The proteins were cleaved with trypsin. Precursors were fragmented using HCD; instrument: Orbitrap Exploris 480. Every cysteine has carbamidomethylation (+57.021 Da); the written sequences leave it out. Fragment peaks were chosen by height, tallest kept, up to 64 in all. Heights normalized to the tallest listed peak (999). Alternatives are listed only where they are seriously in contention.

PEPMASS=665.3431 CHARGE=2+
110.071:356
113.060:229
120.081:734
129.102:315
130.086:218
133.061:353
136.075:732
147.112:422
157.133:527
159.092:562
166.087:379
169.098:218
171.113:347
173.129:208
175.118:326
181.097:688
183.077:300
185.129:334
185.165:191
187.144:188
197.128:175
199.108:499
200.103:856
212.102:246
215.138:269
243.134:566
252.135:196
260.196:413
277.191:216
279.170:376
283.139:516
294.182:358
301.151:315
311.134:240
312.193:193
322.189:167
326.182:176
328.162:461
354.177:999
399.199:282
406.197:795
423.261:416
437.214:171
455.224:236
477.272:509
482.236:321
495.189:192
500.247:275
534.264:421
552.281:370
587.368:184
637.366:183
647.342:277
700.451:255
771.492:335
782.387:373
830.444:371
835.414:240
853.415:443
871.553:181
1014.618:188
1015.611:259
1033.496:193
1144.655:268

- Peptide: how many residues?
  It contains 14 residues.

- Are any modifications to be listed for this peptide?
  No modification to report.

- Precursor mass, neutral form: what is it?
  1328.672 Da, the result of (m/z minus 1.00728) times 2.

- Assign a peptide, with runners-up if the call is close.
  - AQQATPGGAAPTIF: 99%

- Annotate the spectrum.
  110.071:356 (unassigned)
113.060:229 (unassigned)
120.081:734 (F immonium)
129.102:315 (unassigned)
130.086:218 (unassigned)
133.061:353 (unassigned)
136.075:732 (unassigned)
147.112:422 (unassigned)
157.133:527 (unassigned)
159.092:562 (unassigned)
166.087:379 (y1+)
169.098:218 (unassigned)
171.113:347 (unassigned)
173.129:208 (unassigned)
175.118:326 (unassigned)
181.097:688 (unassigned)
183.077:300 (b2-NH3+)
185.129:334 (unassigned)
185.165:191 (unassigned)
187.144:188 (unassigned)
197.128:175 (unassigned)
199.108:499 (unassigned)
200.103:856 (b2+)
212.102:246 (internal-PGG)
215.138:269 (unassigned)
243.134:566 (unassigned)
252.135:196 (unassigned)
260.196:413 (unassigned)
277.191:216 (unassigned)
279.170:376 (y2+)
283.139:516 (internal-PGGA)
294.182:358 (internal-PTI-H2O)
301.151:315 (internal-QAT)
311.134:240 (b3-NH3+)
312.193:193 (internal-PTI)
322.189:167 (unassigned)
326.182:176 (unassigned)
328.162:461 (b3+)
354.177:999 (internal-PGGAA)
399.199:282 (b4+)
406.197:795 (unassigned)
423.261:416 (unassigned)
437.214:171 (unassigned)
455.224:236 (unassigned)
477.272:509 (y4+)
482.236:321 (b5-H2O+)
495.189:192 (unassigned)
500.247:275 (b5+)
534.264:421 (unassigned)
552.281:370 (unassigned)
587.368:184 (unassigned)
637.366:183 (unassigned)
647.342:277 (unassigned)
700.451:255 (unassigned)
771.492:335 (unassigned)
782.387:373 (b9+)
830.444:371 (y9+)
835.414:240 (b10-H2O+)
853.415:443 (b10+)
871.553:181 (unassigned)
1014.618:188 (unassigned)
1015.611:259 (unassigned)
1033.496:193 (b12-H2O+)
1144.655:268 (unassigned)

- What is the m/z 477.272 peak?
  The m/z 477.272 peak is y4+, meaning the last 4 residues (PTIF), charge 1+.

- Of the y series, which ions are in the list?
  y1, y2, y4 and y9.

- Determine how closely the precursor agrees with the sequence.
  Calculated m/z: 665.3435; error: -0.6 ppm.